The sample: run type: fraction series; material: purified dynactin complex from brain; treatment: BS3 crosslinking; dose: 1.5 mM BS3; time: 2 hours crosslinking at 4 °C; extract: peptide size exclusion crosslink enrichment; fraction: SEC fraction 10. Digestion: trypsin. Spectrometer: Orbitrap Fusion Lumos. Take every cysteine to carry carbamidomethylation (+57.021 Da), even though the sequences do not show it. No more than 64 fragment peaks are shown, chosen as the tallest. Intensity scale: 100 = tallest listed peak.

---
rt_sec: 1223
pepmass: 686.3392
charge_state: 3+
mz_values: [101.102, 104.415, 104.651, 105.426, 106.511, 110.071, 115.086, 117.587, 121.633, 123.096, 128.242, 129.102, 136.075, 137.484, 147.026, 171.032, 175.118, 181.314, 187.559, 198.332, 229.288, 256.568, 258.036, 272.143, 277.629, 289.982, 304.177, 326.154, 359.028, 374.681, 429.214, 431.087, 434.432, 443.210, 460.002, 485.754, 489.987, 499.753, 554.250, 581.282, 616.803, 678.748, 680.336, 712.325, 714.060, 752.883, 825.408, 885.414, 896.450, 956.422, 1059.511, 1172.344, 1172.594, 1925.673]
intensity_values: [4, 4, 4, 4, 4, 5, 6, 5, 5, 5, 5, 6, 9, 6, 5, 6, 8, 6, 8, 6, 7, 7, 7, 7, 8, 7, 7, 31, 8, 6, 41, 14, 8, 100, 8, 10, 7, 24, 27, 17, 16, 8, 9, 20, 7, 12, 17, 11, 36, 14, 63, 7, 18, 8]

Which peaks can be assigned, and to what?
175.118 y1 | 712.325 y6 | 825.408 y7 | 896.450 y8 | 1059.511 y9 | 1172.594 y10 | 554.250 b4 | 277.629 b4²⁺ | 326.154 b5²⁺ | 374.681 b6²⁺ | 885.414 b7 | 443.210 b7²⁺ | 499.753 b8²⁺ | 581.282 b9²⁺ | 616.803 b10²⁺ | 680.336 precursor-H2O³⁺ | 110.071 imm. H | 136.075 imm. Y

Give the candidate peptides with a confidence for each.
RHEMPPHIYAISESAYR (99%)

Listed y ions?
y1, y6, y7, y8, y9 and y10.

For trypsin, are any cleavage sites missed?
missed=1; after R1.